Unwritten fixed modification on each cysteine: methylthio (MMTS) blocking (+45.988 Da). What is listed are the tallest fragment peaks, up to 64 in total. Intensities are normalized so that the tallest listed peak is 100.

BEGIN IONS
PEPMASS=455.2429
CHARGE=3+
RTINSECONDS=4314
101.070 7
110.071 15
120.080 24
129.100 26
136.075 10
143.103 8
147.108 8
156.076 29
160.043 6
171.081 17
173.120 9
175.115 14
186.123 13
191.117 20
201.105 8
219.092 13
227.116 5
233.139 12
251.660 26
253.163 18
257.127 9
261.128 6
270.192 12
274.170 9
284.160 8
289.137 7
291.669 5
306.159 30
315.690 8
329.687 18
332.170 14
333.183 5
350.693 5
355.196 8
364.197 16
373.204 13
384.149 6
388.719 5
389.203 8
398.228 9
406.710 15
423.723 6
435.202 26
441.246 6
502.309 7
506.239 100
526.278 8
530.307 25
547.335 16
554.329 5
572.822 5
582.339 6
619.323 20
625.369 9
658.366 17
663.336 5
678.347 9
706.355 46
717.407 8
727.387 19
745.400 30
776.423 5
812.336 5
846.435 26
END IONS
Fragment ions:
ion	m/z
y2	306.16
y3	435.20
y4	506.24
y5	619.32
y6	706.36
b2	270.19
b4	530.31
b5	658.37
b5++	329.69
b6	745.40
b6++	373.20
b2-NH3	253.16
b6-H2O	727.39
b6-H2O++	364.20
a6	717.41
imm. Q	101.07
imm. Y	136.08
Rank 1: LRPYQSLAEMR (0.99)
Modifications: none
Molecular formula: C59H98N18O17S
Bond coverage: 7 of 10
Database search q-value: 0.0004
Protein's organism: Heligmosomoides polygyrus

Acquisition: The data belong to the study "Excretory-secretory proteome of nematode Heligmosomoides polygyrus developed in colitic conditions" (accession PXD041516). The material is from Heligmosomoides polygyrus bakeri. L4 larvae collected 6 days post infection, cultured in vitro by sex; excretory-secretory proteins trypsin digested; LC-MS/MS on LTQ Orbitrap Elite (HCD); Mascot search against NCBInr Nematoda. The sample: material: excretory-secretory products; time: L4 stage (6 days post infection). Protein digestion was performed with trypsin. Note that the instrument was LTQ Orbitrap Elite.